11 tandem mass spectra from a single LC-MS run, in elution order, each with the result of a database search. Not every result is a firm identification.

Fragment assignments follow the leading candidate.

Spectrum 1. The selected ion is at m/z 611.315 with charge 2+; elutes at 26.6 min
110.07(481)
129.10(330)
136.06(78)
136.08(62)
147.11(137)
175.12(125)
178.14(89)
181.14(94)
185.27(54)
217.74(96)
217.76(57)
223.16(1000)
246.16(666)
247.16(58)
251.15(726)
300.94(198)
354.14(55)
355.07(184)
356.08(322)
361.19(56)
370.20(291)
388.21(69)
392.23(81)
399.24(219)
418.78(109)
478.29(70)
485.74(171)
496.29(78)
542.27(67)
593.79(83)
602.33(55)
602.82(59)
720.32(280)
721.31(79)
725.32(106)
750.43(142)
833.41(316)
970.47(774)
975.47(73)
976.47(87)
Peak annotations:
| m/z | ion |
|---|---|
| 175.12 | y1 |
| 246.16 | y2 |
| 361.19 | y3 |
| 720.32 | y6 |
| 833.41 | y7 |
| 970.47 | y8 |
| 485.74 | y8^2 |
| 251.15 | b2 |
| 388.21 | b3 |
| 975.47 | b8 |
| 370.20 | b3-18 |
| 223.16 | a2 |
| 110.07 | H immonium |
Leading candidate: HIHITEEDAR as its M+1 isotope (prob. 99%)
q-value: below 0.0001 | Measured neutral mass: 1220.615 Da (M+1 peak) | Residues whose order the peaks leave open: H1-I2, T5-E7

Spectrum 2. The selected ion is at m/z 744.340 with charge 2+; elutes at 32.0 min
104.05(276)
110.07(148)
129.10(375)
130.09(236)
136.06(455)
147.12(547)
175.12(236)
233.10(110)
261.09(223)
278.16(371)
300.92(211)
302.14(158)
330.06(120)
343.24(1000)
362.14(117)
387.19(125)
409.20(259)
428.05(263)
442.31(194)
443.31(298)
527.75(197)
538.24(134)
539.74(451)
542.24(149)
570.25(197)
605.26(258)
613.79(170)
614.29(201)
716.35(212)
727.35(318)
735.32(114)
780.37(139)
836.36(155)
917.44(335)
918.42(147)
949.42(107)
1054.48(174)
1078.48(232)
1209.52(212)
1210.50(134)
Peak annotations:
| m/z | ion |
|---|---|
| 147.12 | y1 |
| 278.16 | y2 |
| 409.20 | y3 |
| 538.24 | y4 |
| 780.37 | y6 |
| 917.44 | y7 |
| 1054.48 | y8 |
| 527.75 | y8^2 |
| 613.79 | y10^2 |
| 261.09 | b2 |
| 362.14 | b3 |
| 570.25 | b5 |
| 836.36 | b7 |
| 949.42 | b8 |
| 1078.48 | b9 |
| 539.74 | b9^2 |
| 1209.52 | b10 |
| 605.26 | b10^2 |
| 129.10 | y1-18 |
| 130.09 | y1-17 |
| 233.10 | a2 |
| 735.32 | prec-17^2 |
| 302.14 | internal ETA |
| 104.05 | M immonium |
| 110.07 | H immonium |
| 614.29 | y10^2 isotope |
Leading candidate: METAHHEIEMMK as its M+1 isotope (prob. 99%)
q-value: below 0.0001 | Measured neutral mass: 1486.665 Da (M+1 peak) | Residues whose order the peaks leave open: M1-E2

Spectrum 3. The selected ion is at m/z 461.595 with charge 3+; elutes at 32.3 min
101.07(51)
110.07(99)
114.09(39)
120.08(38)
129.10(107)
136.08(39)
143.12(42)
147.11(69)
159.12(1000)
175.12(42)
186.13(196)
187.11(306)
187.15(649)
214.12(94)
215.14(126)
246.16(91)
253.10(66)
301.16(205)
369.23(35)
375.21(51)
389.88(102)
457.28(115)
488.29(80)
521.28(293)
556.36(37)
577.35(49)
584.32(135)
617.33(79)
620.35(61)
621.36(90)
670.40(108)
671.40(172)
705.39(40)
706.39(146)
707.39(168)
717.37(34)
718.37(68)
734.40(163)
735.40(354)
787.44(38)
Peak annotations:
| m/z | ion |
|---|---|
| 175.12 | y1 |
| 246.16 | y2 |
| 375.21 | y3 |
| 488.29 | y4 |
| 617.33 | y5 |
| 787.44 | y7 |
| 584.32 | y10^2 |
| 389.88 | y10^3 |
| 215.14 | b2 |
| 187.15 | a2 |
| 301.16 | internal DKG |
| 110.07 | H immonium |
Leading candidate: TLHDKGIELEAR as its M+1 isotope (prob. 95%)
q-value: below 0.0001 | Measured neutral mass: 1381.763 Da (M+1 peak) | Residues whose order the peaks leave open: T1-L2, H3-K5, G6-I7

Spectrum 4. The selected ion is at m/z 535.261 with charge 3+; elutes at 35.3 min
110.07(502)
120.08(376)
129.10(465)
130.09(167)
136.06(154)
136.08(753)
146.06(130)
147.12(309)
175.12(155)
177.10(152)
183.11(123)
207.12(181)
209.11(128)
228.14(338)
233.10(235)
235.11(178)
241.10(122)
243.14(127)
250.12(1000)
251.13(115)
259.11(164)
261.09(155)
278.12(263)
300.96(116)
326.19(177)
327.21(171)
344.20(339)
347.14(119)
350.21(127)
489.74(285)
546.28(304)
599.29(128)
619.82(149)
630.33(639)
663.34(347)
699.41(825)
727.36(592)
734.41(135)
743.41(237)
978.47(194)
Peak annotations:
| m/z | ion |
|---|---|
| 147.12 | y1 |
| 727.36 | y7 |
| 978.47 | y10 |
| 489.74 | y10^2 |
| 546.28 | y11^2 |
| 619.82 | y12^2 |
| 663.34 | y13^2 |
| 278.12 | b2 |
| 129.10 | y1-18 |
| 130.09 | y1-17 |
| 177.10 | y3-18^2 |
| 261.09 | b2-17 |
| 347.14 | b3-18 |
| 250.12 | a2 |
| 207.12 | internal SF-28 |
| 228.14 | internal IGG |
| 235.11 | internal SF |
| 110.07 | H immonium |
| 120.08 | F immonium |
| 136.08 | Y immonium |
Leading candidate: NYSFIGGHPMAGSHK as its M+1 isotope (prob. 90%)
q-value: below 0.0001 | Measured neutral mass: 1602.761 Da (M+1 peak) | Residues whose order the peaks leave open: N1-Y2, G6-H8, P9-H14

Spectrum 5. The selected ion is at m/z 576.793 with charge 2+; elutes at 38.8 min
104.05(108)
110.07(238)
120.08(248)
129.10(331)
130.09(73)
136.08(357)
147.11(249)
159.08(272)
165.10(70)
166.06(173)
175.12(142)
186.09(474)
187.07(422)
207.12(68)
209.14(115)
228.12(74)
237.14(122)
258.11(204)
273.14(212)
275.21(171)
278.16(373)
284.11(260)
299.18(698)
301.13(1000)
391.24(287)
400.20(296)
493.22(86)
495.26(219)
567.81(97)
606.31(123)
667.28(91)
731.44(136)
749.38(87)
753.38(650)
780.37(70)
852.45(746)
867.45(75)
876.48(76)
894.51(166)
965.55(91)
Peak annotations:
| m/z | ion |
|---|---|
| 175.12 | y1 |
| 493.22 | y4 |
| 606.31 | y5 |
| 753.38 | y6 |
| 852.45 | y7 |
| 495.26 | y8^2 |
| 301.13 | b2 |
| 400.20 | b3 |
| 273.14 | a2 |
| 159.08 | internal TG |
| 209.14 | internal HV-28 |
| 237.14 | internal HV |
| 110.07 | H immonium |
| 120.08 | F immonium |
| 136.08 | Y immonium |
Leading candidate: YHVFIC[Carbamidomethyl]TGR (prob. 99%)
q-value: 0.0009 | Measured neutral mass: 1151.571 Da | Residues whose order the peaks leave open: C6-G8

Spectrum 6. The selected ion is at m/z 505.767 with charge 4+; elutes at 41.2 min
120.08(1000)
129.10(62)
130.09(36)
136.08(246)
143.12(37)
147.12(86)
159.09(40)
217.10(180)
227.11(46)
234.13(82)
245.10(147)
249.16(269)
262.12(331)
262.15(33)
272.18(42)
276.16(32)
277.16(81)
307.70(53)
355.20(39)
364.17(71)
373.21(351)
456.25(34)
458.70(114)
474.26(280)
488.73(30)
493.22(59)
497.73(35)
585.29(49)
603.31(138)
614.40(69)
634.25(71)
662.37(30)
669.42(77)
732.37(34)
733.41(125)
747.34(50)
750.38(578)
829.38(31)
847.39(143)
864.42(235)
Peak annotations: nothing assigned
Leading candidate: no reliable match
Measured neutral mass: 2019.039 Da

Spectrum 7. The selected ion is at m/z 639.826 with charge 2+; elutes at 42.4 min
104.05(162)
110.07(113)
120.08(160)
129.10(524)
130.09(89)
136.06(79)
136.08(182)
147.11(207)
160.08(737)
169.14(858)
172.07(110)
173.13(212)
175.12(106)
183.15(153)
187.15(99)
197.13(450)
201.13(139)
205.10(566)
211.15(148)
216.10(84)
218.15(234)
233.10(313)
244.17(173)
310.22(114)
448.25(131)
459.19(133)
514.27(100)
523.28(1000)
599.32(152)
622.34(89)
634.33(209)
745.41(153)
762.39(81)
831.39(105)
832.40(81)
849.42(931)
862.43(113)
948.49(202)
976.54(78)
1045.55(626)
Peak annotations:
| m/z | ion |
|---|---|
| 147.11 | y1 |
| 218.15 | y2 |
| 448.25 | y4 |
| 634.33 | y5 |
| 762.39 | y6 |
| 849.42 | y7 |
| 948.49 | y8 |
| 1045.55 | y9 |
| 523.28 | y9^2 |
| 233.10 | b2 |
| 129.10 | y1-18 |
| 130.09 | y1-17 |
| 201.13 | y2-17 |
| 832.40 | y7-17 |
| 514.27 | y9-18^2 |
| 205.10 | a2 |
| 169.14 | internal PV-28 |
| 197.13 | internal PV |
| 216.10 | internal SQ |
| 104.05 | M immonium |
Leading candidate: MTPVSQWTEAK as its M+1 isotope (prob. 99%)
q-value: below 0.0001 | Measured neutral mass: 1277.637 Da (M+1 peak) | Residues whose order the peaks leave open: M1-T2, T8-E9

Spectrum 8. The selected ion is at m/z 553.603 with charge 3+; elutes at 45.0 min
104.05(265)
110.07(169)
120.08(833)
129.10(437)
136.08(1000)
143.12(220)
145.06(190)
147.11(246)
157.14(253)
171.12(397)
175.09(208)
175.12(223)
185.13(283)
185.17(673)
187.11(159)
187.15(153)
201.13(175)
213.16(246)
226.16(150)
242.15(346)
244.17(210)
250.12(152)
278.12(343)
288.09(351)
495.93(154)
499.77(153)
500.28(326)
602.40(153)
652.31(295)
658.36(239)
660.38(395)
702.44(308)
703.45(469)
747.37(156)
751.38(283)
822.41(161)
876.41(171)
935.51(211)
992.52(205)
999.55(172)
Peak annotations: nothing assigned
Leading candidate: no confident match
Measured neutral mass: 1657.787 Da

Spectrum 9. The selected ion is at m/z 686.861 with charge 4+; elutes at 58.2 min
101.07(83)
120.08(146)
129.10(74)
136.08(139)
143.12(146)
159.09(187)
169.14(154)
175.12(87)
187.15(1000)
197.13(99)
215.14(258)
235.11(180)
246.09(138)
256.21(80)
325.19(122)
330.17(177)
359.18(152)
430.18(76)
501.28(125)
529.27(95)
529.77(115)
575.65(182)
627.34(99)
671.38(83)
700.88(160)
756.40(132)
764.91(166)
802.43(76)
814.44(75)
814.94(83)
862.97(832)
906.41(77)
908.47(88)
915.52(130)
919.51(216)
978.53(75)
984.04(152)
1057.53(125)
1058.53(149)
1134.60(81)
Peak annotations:
| m/z | ion |
|---|---|
| 175.12 | y1 |
| 627.34 | y11^2 |
| 700.88 | y12^2 |
| 764.91 | y13^2 |
| 814.44 | y14^2 |
| 862.97 | y15^2 |
| 575.65 | y15^3 |
| 919.51 | y16^2 |
| 984.04 | y17^2 |
| 756.40 | y20^3 |
| 215.14 | b2 |
| 330.17 | b3 |
| 906.41 | b8 |
| 978.53 | y8-18 |
| 197.13 | b2-18 |
| 1058.53 | b19-18^2 |
| 187.15 | a2 |
| 235.11 | internal FS |
| 325.19 | internal PVQ |
| 430.18 | internal GGWE |
| 101.07 | Q immonium |
| 120.08 | F immonium |
| 159.09 | W immonium |
| 814.94 | y14^2 isotope |
Leading candidate: TIDFGGWELPVQFSGIKEEHQAVR as its M+1 isotope (prob. 90%)
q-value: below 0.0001 | Measured neutral mass: 2743.415 Da (M+1 peak) | Residues whose order the peaks leave open: T1-I2, G5-W7, S14-V23

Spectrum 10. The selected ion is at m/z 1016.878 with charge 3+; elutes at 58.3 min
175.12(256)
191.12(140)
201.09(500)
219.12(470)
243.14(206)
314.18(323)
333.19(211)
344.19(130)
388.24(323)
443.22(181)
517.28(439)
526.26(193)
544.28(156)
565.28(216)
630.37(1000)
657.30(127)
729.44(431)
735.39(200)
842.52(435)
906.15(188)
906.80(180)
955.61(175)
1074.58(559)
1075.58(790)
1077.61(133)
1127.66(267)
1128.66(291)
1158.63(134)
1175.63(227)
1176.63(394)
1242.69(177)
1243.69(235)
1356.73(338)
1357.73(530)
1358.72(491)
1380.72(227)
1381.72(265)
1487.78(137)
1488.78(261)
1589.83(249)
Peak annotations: nothing assigned
Leading candidate: unidentified
Measured neutral mass: 3047.612 Da

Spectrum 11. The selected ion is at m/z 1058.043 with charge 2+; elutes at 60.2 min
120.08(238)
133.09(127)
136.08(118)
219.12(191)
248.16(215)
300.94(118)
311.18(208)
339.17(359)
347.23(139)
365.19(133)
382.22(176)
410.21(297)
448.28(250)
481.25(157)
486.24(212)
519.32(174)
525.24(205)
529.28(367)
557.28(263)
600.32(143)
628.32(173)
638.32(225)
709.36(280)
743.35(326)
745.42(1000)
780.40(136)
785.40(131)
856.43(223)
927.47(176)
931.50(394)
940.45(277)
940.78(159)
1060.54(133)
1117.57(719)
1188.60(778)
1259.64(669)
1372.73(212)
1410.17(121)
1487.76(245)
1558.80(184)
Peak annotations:
| m/z | ion |
|---|---|
| 248.16 | y2 |
| 347.23 | y3 |
| 448.28 | y4 |
| 519.32 | y5 |
| 745.42 | y7 |
| 931.50 | y8 |
| 1060.54 | y9 |
| 1117.57 | y10 |
| 1188.60 | y11 |
| 1259.64 | y12 |
| 1372.73 | y13 |
| 1487.76 | y14 |
| 1558.80 | y15 |
| 219.12 | b2 |
| 557.28 | b6 |
| 628.32 | b7 |
| 743.35 | b8 |
| 856.43 | b9 |
| 927.47 | b10 |
| 529.28 | a6 |
| 600.32 | a7 |
| 339.17 | internal AN[Ammonia-loss]GL |
| 120.08 | F immonium |
Leading candidate: FAAN[Ammonia-loss]GLADLAAGEWPEATVTK (prob. 70%)
Measured neutral mass: 2114.071 Da

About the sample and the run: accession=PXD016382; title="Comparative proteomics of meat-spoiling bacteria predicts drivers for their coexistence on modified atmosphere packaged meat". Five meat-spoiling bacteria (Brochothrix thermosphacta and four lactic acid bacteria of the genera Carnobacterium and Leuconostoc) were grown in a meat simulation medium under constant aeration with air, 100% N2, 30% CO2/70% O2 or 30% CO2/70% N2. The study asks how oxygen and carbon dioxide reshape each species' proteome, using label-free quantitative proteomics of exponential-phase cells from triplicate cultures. Sample conditions: material: bacterial cells; medium: meat simulation medium; time: exponential growth phase. Digestion enzyme: trypsin. Instrument: Q Exactive HF-X (fragmentation by HCD).